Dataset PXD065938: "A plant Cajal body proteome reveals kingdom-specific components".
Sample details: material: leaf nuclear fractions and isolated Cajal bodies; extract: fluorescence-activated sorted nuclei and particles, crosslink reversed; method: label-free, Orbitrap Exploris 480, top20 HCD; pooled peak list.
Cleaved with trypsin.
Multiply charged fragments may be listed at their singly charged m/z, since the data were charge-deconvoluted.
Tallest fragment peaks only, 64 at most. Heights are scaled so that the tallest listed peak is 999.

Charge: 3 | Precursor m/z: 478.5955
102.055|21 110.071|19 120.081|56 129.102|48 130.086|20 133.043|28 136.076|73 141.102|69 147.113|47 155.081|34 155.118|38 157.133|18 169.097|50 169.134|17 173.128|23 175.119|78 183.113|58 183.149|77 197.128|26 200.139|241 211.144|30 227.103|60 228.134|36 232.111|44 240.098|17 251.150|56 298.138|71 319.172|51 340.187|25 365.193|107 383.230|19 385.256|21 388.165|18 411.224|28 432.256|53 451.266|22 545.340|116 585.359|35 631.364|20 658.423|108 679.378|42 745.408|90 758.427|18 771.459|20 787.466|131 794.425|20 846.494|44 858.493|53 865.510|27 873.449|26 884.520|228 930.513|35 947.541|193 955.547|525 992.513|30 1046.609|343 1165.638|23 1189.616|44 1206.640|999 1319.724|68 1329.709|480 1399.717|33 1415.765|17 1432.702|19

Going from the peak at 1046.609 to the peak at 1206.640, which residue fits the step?
That is a gap of 160.031, so it matches cysteine (C) with carbamidomethylation (residue mass 160.031).

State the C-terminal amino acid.
R (arginine).

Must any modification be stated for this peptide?
Yes (carbamidomethylation on C3).

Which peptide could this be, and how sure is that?
NLC(cam)VTAAYRPIR
Confidence: 99%

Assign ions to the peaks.
1206.640 [y10] | 1046.609 [y9] | 200.139 [a2] | 947.541 [y8] | 175.119 [y1] | 183.149 [PI-CO internal] | 136.076 [imm Y] | 1319.724 [y11] | 1189.616 [y10-NH3] | 846.494 [y7] | 228.134 [b2] | 930.513 [y8-NH3] | 211.144 [PI internal] | 133.043 [imm C(cam)] | 385.256 [y3] | 388.165 [b3] | 758.427 [y6-NH3]

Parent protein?
Uncharacterized protein LOC104214449 isoform X1 (LOC104214449, A0A1U7VBQ2, Nicotiana sylvestris), residues 1099 to 1110 (shared; other genes: 2).

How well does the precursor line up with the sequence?
Expected m/z 478.5942; deviation +2.6 ppm.

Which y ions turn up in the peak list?
y1, y3, y7, y8, y9, y10 and y11.

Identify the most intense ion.
The ion y10 gives the peak at m/z 1206.640; it corresponds to the last 10 residues (CVTAAYRPIR), charge 1+.